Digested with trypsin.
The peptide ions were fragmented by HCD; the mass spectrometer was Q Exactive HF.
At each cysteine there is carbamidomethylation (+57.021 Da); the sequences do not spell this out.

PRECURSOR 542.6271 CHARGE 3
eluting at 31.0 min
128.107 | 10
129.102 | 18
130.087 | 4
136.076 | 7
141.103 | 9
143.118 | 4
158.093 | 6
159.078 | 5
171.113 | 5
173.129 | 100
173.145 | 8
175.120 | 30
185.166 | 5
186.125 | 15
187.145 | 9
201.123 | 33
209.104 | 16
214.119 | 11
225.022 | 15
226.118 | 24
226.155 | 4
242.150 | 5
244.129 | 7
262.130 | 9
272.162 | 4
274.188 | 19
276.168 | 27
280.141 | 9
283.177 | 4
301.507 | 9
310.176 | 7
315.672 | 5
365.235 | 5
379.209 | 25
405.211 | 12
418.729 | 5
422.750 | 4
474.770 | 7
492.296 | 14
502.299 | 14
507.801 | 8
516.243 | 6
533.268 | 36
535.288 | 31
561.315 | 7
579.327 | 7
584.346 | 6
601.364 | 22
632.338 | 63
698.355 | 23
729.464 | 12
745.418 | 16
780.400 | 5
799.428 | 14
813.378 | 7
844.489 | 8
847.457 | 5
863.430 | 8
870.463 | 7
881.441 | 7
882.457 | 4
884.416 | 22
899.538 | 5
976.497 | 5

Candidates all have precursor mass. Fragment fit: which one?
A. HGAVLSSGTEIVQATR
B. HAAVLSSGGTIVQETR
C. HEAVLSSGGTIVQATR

B, HAAVLSSGGTIVQETR.

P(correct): 0.99
Peak annotations: 175.12 (y1), 276.17 (y2), 405.21 (y3), 533.27 (y4), 632.34 (y5), 745.42 (y6), 209.10 (b2), 280.14 (b3), 379.21 (b4), 492.30 (b5), 579.33 (b6), 780.40 (b9), 881.44 (b10), 158.09 (y1-NH3), 516.24 (y4-NH3), 262.13 (b3-H2O), 561.32 (b6-H2O), 272.16 (internal GTI)
Probable second peptide in the scan: AGLDKVVEVR/2 at m/z 543.32, with 242.15 (b3), 274.19 (y2), 502.30 (y4), 601.36 (y5), 729.46 (y6), 844.49 (y7)